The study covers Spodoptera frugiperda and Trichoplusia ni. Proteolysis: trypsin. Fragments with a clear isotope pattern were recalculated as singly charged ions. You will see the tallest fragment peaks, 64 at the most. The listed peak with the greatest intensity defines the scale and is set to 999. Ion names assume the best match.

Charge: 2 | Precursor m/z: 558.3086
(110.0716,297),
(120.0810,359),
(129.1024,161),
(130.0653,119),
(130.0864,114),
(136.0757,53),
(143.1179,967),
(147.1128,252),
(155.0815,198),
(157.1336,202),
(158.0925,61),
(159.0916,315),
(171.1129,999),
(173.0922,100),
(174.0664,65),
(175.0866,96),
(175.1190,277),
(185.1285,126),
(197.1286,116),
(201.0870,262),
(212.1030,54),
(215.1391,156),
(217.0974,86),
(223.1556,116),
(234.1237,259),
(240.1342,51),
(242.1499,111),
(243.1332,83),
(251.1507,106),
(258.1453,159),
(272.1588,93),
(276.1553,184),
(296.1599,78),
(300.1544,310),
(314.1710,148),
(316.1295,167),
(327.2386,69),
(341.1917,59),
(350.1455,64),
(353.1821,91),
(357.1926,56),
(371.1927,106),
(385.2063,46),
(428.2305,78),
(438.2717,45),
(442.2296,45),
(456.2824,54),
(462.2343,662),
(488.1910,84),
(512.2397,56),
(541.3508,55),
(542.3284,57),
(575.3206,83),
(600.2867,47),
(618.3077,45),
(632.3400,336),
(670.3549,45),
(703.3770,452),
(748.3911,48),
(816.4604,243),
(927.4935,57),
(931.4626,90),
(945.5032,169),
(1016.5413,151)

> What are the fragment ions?
129.1024 is y1-18 | 130.0864 is y1-17 | 143.1179 is a2 | 147.1128 is y1 | 157.1336 is internal LA-28 | 159.0916 is Imm-W | 171.1129 is b2 | 173.0922 is internal AE-28 | 185.1285 is internal LA | 201.0870 is internal AE | 215.1391 is internal EL-28 | 242.1499 is internal LAG | 243.1332 is internal EL | 258.1453 is y2-18 | 272.1588 is a3 | 276.1553 is y2 | 296.1599 is internal AEL-18 | 300.1544 is b3 | 314.1710 is internal AEL | 316.1295 is internal WE | 357.1926 is internal GIW | 371.1927 is internal ELAG | 385.2063 is internal AELA | 428.2305 is internal AGIW | 462.2343 is y3 | 575.3206 is y4 | 632.3400 is y5 | 703.3770 is y6 | 816.4604 is y7 | 927.4935 is y8-18 | 945.5032 is y8 | 1016.5413 is y9

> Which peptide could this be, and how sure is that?
VAELAGIWEK, high, 99%

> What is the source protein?
Spectrin alpha chain isoform X1 (LOC118262349, A0A9R0DVP7, Spodoptera frugiperda), residues 657 to 666.